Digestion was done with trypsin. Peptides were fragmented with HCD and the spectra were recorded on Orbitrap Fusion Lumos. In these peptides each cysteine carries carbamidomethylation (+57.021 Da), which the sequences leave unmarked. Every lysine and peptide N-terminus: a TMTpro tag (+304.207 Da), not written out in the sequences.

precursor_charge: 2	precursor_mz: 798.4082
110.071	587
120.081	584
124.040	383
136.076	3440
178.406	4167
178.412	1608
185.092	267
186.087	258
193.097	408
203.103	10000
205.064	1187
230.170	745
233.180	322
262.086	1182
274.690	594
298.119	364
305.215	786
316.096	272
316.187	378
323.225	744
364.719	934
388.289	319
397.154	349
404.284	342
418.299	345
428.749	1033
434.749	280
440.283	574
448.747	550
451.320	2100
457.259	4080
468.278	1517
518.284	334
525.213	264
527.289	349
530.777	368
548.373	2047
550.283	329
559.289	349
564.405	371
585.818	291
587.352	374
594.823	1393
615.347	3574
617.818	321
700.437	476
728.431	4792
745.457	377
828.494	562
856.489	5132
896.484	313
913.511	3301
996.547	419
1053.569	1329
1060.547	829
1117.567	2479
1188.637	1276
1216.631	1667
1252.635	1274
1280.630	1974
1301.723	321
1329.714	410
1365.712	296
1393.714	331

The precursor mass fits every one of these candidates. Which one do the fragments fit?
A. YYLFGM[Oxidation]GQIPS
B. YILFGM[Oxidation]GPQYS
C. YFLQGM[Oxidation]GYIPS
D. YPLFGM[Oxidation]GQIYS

YFLQGM[Oxidation]GYIPS (C).

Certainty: 99%
Assignments:
immonium F: 120.081
immonium Y: 136.076
y2-H2O: 185.092
internal-QG: 186.087
y2: 203.103
internal-GM[Oxidation]: 205.064
internal-GM[Oxidation]G: 262.086
whole tag: 305.215
y3: 316.187
a1: 440.283
b1: 468.278
a2: 587.352
b2: 615.347
a3: 700.437
b3: 728.431
a4: 828.494
b4: 856.489
b5-NH3: 896.484
b5: 913.511
b6-CH4SO: 996.547
b7-CH4SO: 1053.569
b6: 1060.547
b7: 1117.567
b8-CH4SO: 1216.631
a8: 1252.635
b8: 1280.630
b9-CH4SO: 1329.714
a9: 1365.712
b9: 1393.714